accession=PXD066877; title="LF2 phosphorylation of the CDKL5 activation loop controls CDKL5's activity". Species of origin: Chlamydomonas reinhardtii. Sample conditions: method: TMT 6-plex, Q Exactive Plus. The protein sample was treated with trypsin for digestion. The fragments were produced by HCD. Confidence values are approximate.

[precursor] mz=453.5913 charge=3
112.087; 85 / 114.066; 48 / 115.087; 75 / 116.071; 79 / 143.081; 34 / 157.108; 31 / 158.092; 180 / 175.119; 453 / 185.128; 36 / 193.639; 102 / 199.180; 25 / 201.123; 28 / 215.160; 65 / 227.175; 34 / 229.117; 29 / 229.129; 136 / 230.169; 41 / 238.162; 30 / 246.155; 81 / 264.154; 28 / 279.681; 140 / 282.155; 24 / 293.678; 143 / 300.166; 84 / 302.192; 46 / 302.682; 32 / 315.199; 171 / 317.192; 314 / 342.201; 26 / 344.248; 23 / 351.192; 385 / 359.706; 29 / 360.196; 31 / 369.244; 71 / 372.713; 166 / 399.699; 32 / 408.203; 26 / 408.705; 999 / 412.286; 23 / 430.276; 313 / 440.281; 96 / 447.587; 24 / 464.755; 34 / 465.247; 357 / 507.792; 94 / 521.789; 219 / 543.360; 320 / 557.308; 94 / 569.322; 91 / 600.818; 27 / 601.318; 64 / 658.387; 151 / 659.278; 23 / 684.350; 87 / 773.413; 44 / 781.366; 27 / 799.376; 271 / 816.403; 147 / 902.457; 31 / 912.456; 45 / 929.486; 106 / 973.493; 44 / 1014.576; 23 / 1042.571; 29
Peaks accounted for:
mz,ion
112.087,imm(R-17)
115.087,internal AA-28
143.081,internal AA
157.108,y1-18
158.092,y1-17
175.119,y1
185.128,internal LA
193.639,b1^2+
199.180,internal LL-28
201.123,internal DL-28
227.175,internal LL
229.117,internal DL
229.129,y2-17
230.169,tag ion
246.155,y2
293.678,b3^2+
300.166,y3-17
317.192,y3
342.201,internal DLL
351.192,b4^2+
399.699,b5-18^2+
408.705,b5^2+
430.276,y4
440.281,b2-17
447.587,precursor-18^3+
465.247,b6^2+
521.789,b7^2+
543.360,y5
557.308,b8^2+
569.322,b3-17
658.387,y6
684.350,b4-17
773.413,y7
799.376,b5-17
816.403,b5
902.457,y8
912.456,b6-17
929.486,b6
973.493,y9
1014.576,a7
1042.571,b7
Leading candidate: (+229.16)-RAEDDLLAAR - 99%
Modified residues: a TMT 6/10/11-plex tag on the N-terminus
Calculated mass: 1357.7517 Da
Neutral mass: 1357.752 Da
Order taken from the database: none